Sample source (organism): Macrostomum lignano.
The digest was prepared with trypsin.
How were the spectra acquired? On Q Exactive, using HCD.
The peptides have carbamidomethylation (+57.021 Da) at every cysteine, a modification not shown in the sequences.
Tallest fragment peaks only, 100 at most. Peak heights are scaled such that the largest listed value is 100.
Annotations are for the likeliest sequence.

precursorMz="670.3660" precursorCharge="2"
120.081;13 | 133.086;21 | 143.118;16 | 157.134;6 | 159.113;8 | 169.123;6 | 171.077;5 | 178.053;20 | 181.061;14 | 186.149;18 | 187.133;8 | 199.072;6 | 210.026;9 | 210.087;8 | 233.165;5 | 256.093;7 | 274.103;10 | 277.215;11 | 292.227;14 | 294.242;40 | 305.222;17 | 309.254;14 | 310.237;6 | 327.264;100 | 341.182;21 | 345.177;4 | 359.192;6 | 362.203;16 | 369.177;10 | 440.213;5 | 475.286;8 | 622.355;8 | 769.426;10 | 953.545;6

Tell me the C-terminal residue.
Lysine, K.

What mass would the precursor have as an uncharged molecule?
Result 1338.717 Da; calc: (m/z − 1.00728) × 2.

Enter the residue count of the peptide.
Residue count: 12.

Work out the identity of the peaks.
362.203 y3
475.286 y4
622.355 y5
769.426 y6
953.545 y8
274.103 b3
345.177 y3-NH3
199.072 b2-H2O
256.093 b3-H2O
369.177 b4-H2O
440.213 b5-H2O
120.081 Imm-F

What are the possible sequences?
{"ESGIAIFFINTK": "almost certain"}